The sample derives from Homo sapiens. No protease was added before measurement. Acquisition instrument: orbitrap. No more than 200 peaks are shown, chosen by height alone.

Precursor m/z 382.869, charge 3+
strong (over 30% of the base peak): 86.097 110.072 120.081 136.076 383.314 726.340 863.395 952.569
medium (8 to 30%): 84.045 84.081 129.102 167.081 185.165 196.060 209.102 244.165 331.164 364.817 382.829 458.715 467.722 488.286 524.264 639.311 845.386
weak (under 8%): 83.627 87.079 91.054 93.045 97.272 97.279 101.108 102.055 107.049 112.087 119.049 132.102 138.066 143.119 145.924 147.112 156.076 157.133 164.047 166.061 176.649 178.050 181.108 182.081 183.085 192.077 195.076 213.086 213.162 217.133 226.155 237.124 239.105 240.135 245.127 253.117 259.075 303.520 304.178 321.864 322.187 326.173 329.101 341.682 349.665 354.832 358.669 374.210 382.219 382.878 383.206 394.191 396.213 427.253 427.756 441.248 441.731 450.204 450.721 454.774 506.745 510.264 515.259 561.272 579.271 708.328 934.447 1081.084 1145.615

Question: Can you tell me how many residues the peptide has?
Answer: The peptide has 10 residues.

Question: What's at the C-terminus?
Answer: It is phenylalanine (F).

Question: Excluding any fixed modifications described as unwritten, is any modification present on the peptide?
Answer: None to report.

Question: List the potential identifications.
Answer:
  VLAHSERTSF (0.99)

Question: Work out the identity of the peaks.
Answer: y7 (863.395) | y6 (726.340) | Imm-H (110.072) | Imm-L/I (86.097) | Imm-F (120.081) | y7-H2O (845.386) | internal AH (209.102) | y9++ (524.264) | y8++ (467.722) | a2 (185.165) | y5 (639.311) | y8-H2O++ (458.715) | Imm-E-H2O (84.045) | internal LAH (322.187) | internal AH-CO (181.108) | y9-H2O++ (515.259) | y6-H2O (708.328) | y8 (934.447) | Imm-E (102.055) | b2 (213.162) | y4 (510.264) | Imm-R-NH3 (112.087) | y2 (253.117)

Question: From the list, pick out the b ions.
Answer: b2.